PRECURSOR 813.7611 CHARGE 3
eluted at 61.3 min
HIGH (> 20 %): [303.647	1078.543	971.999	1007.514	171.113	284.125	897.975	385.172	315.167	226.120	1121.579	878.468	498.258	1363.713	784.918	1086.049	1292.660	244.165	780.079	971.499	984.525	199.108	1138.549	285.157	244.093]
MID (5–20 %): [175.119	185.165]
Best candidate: TPADLFNLGFATLAELDRFAEK
Assignment confidence: 90%
PTMs: none
Elemental formula: C112H171N27O34
Error: +5.4 ppm
Cleavages seen: 9 of 21
Observed mass: 2438.261 Da
Order not fixed by the main ion series: T1-P2, A3-D4, N7-F10, T12-L13, L16-K22
Assigned peaks: 171.11 a2; 199.11 b2; 284.13 internal PAD; 285.16 internal NLG; 385.17 b4; 498.26 b5; 878.47 y7; 897.98 y16 2+; 971.50 y17 2+; 1007.51 y8; 1078.54 y9; 1138.55 b21-NH3 2+; 1292.66 y11; 1363.71 y12

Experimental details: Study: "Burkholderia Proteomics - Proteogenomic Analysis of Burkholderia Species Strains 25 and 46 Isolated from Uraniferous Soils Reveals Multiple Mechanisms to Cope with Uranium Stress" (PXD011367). The sample derives from Burkholderia sp. H5.7(2011). Peptides were produced with trypsin as the protease. Run on Q Exactive.